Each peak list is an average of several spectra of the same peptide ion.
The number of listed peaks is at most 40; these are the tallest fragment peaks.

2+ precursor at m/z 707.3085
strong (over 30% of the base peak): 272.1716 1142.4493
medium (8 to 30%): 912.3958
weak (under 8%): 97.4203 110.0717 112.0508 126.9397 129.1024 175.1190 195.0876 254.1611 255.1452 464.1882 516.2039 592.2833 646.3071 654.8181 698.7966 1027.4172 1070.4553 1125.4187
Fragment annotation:
175.12: y1 +R
272.17: y2 +P
1142.45: b12
254.16: y2-H2O
255.15: y2-NH3
698.80: parent-NH3++
Best candidate: ASTSTC[Carbamidomethyl]VGSM[Oxidation]GSPR
ID confidence: low, 60%
Competing matches: none

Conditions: The biological material was derived from Escherichia coli. Which fragmentation method? HCD.